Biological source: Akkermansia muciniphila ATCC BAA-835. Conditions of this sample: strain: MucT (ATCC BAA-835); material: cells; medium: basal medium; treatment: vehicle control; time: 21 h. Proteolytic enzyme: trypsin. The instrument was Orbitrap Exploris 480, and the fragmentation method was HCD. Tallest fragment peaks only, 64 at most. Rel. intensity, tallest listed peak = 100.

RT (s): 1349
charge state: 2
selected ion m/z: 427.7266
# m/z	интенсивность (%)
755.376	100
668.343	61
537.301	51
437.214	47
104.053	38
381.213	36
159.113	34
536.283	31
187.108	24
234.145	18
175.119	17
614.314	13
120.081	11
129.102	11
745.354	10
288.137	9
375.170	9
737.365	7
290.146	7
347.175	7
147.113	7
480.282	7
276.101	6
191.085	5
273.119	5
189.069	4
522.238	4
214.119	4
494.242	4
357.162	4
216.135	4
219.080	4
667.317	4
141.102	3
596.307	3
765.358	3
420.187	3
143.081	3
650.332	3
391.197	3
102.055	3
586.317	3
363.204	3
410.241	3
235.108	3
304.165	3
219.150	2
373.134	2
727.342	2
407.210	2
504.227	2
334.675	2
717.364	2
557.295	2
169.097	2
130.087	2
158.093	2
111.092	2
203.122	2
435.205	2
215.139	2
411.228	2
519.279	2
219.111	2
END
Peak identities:
| m/z | ion |
|---|---|
| 104.053 | imm. M |
| 120.081 | imm. F |
| 129.102 | y1-18 |
| 130.087 | y1-17 |
| 147.113 | y1 |
| 159.113 | a2 |
| 169.097 | b2-18 |
| 187.108 | b2 |
| 189.069 | internal MG |
| 191.085 | internal SM-28 |
| 216.135 | y2-18 |
| 219.080 | internal SM |
| 234.145 | y2 |
| 235.108 | internal FS |
| 276.101 | internal SMG |
| 288.137 | internal MGV |
| 304.165 | internal GVF |
| 334.675 | y6(2+) |
| 347.175 | a4 |
| 357.162 | b4-18 |
| 363.204 | y3-18 |
| 375.170 | b4 |
| 381.213 | y3 |
| 391.197 | internal GVFS |
| 435.205 | internal MGVF |
| 480.282 | y4 |
| 537.301 | y5 |
| 650.332 | y6-18 |
| 668.343 | y6 |
| 737.365 | y7-18 |
| 755.376 | y7 |
Best hit: VSMGVFSK 0.99
Formula: C38H63N9O11S | Calculated monoisotopic mass: 853.4368 Da | Mass error: +2.2 ppm | Matched intensity: 71% | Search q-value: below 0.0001 | Precursor neutral mass: 853.439 Da
Further peaks fit a co-eluting peptide: KLADEGMVFDR (3+, m/z 427.55): y1 175.119, y2 290.146, y3 437.214, y4 536.283, b5 557.295, b6 614.314, b7 745.354